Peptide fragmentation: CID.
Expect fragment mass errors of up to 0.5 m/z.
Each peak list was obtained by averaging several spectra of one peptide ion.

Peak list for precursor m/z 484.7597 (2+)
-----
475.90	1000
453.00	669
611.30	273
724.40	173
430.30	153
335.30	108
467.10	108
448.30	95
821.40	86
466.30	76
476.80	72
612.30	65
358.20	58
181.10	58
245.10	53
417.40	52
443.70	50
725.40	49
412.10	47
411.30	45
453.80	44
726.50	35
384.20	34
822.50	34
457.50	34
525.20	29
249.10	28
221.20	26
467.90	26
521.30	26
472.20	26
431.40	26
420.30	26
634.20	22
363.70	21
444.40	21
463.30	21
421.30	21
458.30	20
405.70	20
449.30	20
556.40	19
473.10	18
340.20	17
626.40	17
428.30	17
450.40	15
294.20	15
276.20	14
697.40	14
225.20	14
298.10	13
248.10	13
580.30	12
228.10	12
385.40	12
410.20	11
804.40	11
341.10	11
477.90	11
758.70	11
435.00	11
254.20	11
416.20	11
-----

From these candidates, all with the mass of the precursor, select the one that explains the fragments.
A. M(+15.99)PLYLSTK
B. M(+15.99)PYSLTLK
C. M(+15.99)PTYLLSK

The peptide is M(+15.99)PLYLSTK (A). Tally of matched b and y ions: 11 for A, 5 for B and 5 for C.

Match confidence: 0.99
Labelled peaks:
| m/z | ion |
|---|---|
| 245.10 | b2 |
| 335.30 | y3 |
| 358.20 | b3 |
| 411.30 | y7++ |
| 430.30 | y4-H2O |
| 431.40 | y4-H2O M+1 |
| 448.30 | y4 |
| 449.30 | y4 M+1 |
| 475.90 | prec-H2O++ |
| 521.30 | b4 |
| 611.30 | y5 |
| 612.30 | y5 M+1 |
| 634.20 | b5 |
| 724.40 | y6 |
| 725.40 | y6 M+1 |
| 821.40 | y7 |